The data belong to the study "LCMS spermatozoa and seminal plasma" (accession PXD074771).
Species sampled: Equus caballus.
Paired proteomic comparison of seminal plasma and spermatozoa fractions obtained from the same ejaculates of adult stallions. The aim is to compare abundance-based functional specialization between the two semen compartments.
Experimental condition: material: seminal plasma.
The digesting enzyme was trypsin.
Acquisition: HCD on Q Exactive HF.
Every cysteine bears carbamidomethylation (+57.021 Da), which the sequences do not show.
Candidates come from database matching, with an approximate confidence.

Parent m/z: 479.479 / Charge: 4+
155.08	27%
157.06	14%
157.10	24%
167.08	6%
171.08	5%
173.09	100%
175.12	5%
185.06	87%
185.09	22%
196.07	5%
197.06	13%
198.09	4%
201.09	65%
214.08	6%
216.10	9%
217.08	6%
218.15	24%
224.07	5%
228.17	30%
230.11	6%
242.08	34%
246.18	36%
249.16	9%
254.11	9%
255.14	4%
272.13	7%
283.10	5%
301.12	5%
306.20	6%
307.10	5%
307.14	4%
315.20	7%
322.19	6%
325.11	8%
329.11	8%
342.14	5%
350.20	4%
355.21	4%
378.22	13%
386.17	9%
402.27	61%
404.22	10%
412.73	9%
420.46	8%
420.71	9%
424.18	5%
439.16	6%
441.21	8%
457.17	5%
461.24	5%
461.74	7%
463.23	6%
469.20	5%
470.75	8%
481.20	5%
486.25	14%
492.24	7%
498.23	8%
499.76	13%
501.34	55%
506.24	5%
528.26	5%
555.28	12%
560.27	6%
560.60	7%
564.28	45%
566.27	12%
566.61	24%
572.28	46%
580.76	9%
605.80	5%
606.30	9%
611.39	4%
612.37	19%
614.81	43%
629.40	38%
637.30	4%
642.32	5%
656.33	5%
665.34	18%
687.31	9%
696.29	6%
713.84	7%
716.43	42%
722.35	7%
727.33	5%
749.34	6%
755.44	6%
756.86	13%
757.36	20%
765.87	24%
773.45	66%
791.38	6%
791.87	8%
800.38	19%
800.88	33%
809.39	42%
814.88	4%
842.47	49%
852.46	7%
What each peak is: 218.15 [y2+ +AK], 355.21 [y3+ +H], 486.25 [y4+ +M], 499.76 [y8++], 564.28 [y9++ +E], 614.81 [y10++ +T], 665.34 [y11++ +T], 722.35 [y12++ +N], 765.87 [y13++ +S], 809.39 [y14++ +S], 572.28 [y15+++ +P], 201.09 [b2+ +AE], 852.46 [y7-H2O+], 555.28 [y9-H2O++], 605.80 [y10-H2O++], 606.30 [y10-NH3++], 656.33 [y11-H2O++], 713.84 [y12-NH3++], 756.86 [y13-H2O++], 757.36 [y13-NH3++], 800.38 [y14-H2O++], 800.88 [y14-NH3++], 173.09 [a2+], 254.11 [internal PSS-H2O], 272.13 [internal PSS], 386.17 [internal PSSN]
ID: AEPSSNTTEQIRDMHAK (confidence 0.99)
PTMs: none
Theoretical neutral mass: 1913.8901 Da
Intensity explained: 37%
Bond coverage: 11 of 16
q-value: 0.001
From protein: Superoxide dismutase [Cu-Zn] (SOD3, A0A9L0SUY6)
Residues: 77-93
Stretches of unproven order: A1-E2, Q10-D13, A16-K17